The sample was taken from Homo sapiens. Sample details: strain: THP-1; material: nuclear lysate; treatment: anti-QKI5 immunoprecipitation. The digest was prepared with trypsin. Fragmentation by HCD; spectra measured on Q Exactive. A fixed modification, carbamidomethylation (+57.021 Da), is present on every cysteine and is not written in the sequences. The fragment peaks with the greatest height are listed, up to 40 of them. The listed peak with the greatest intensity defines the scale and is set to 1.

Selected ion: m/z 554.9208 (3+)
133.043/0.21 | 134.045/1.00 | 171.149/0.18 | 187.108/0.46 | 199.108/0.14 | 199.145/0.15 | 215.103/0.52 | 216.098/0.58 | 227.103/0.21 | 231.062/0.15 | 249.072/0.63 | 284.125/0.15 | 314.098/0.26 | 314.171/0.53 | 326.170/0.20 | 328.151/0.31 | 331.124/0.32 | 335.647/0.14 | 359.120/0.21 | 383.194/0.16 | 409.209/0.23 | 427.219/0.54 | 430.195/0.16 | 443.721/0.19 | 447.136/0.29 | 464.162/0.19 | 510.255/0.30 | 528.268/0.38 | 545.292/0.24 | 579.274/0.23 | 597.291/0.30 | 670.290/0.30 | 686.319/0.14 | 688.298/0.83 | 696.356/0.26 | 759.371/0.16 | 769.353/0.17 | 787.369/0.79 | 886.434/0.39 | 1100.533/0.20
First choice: TPEVTCVVVDVSQDD - 99%
Modifications: only the fixed ones
Formula: C68H111N17O29S
Mass error: -2.9 ppm
Share of listed intensity explained: 85%
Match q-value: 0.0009
Peak labels:
133.043/0.21 = Imm-C(cam) | 134.045/1.00 = y1 | 171.149/0.18 = internal VV-CO | 187.108/0.46 = internal VS | 199.108/0.14 = b2 | 199.145/0.15 = internal VV | 215.103/0.52 = internal VD | 216.098/0.58 = internal SQ | 227.103/0.21 = internal PE | 231.062/0.15 = y2-H2O | 249.072/0.63 = y2 | 284.125/0.15 = ? | 314.098/0.26 = ? | 314.171/0.53 = internal VVD | 326.170/0.20 = internal PEV | 328.151/0.31 = b3 | 331.124/0.32 = internal SQD | 335.647/0.14 = ? | 359.120/0.21 = y3-H2O | 383.194/0.16 = ? | 409.209/0.23 = b4-H2O | 427.219/0.54 = b4 | 430.195/0.16 = internal DVSQ | 443.721/0.19 = ? | 447.136/0.29 = y4-NH3 | 464.162/0.19 = y4 | 510.255/0.30 = b5-H2O | 528.268/0.38 = b5 | 545.292/0.24 = ? | 579.274/0.23 = ? | 597.291/0.30 = ? | 670.290/0.30 = b6-H2O | 686.319/0.14 = internal PEVTCV | 688.298/0.83 = b6 | 696.356/0.26 = ? | 759.371/0.16 = a7 | 769.353/0.17 = b7-H2O | 787.369/0.79 = b7 | 886.434/0.39 = b8 | 1100.533/0.20 = b10